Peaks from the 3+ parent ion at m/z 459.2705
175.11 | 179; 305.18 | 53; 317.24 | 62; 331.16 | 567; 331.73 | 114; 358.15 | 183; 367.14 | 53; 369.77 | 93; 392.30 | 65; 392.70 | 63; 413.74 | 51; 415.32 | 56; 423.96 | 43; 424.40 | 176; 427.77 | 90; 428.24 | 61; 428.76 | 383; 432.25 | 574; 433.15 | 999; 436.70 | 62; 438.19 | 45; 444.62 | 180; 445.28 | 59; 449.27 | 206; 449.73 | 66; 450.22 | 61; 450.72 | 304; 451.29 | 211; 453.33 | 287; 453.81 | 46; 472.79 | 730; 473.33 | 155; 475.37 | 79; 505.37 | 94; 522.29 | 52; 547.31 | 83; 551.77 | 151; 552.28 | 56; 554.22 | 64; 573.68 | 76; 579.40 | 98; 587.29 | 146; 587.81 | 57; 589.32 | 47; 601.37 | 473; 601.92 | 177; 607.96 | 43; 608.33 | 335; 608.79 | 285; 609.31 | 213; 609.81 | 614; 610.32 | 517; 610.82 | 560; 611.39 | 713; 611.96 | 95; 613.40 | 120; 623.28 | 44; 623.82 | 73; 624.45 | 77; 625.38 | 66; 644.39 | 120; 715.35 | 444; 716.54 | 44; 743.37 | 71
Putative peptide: (+304.21)-SLRPADGTVR - 99%
Error: -0.5 ppm
Matched intensity: 32%
Bond coverage: 7 of 9
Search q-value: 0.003
Protein match: ABC transporter domain-containing protein (KY5_0611c, A0A291Q1P4)
Position in protein: 51-60
Species: Streptomyces formicae
Neutral mass: 1374.790 Da
Residues whose order the peaks leave open: P4-A5, G7-T8
Fragment ions:
m/z 175.11: y1
m/z 331.16: b3++
m/z 358.15: y7++ or y3-NH3
m/z 392.30: b1
m/z 432.25: y4
m/z 453.33: prec-H2O+++
m/z 472.79: b6++
m/z 505.37: b2
m/z 547.31: y5
m/z 551.77: b8++
m/z 601.37: b9++
m/z 644.39: b3-NH3
m/z 715.35: y7
m/z 716.54: y7 13C

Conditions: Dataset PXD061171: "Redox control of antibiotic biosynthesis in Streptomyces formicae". Sample: Streptomyces formicae. Protein digestion was performed with trypsin. Instrument: Orbitrap Eclipse; fragmentation: CID. The fragment scans are low resolution (about ±0.5 m/z).